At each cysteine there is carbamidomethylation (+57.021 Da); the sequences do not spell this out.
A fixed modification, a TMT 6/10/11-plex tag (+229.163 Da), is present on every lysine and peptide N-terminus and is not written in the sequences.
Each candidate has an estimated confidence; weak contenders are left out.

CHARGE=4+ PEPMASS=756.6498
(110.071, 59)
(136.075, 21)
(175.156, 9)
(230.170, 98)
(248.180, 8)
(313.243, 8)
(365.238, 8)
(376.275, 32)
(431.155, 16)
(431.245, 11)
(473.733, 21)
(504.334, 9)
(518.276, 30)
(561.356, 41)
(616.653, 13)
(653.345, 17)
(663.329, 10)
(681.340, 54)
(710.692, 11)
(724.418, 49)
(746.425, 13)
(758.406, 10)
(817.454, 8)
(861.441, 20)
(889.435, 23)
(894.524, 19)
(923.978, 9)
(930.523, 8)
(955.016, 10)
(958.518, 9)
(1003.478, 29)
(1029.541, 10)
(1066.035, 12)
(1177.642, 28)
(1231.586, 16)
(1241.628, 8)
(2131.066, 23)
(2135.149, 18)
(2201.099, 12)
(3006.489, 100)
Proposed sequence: NSSYAHGGLDSNGKPADAVYGQK
Probability: 0.99
Also possible: none in contention
Elemental formula: C123[13C]12H210N33[15N]3O42
Calculated mass: 3022.5717 Da
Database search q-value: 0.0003
Order taken from the database: N1-S2, A5-H6, L9-D10, S11-K14, P15-D17
Peak annotations: 376.28: y1 | 504.33: y2 | 561.36: y3 | 724.42: y4 | 894.52: y6 | 1177.64: y9 | 2135.15: y17 | 431.25: b2 | 518.28: b3 | 681.34: b4 | 889.44: b6 | 473.73: b7^2 | 1003.48: b8 | 1231.59: b10 | 923.98: b14^2 | 710.69: b17^3 | 2201.10: b18 | 663.33: b4-18 | 653.35: a4 | 861.44: a6 | 110.07: H immonium | 136.08: Y immonium | 230.17: intact tag

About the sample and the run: Organism of origin: Mus musculus. Experimental condition: strain: C57BL/6J; genotype: wild type. Cleavage enzyme: trypsin. Instrument: Orbitrap Fusion Lumos.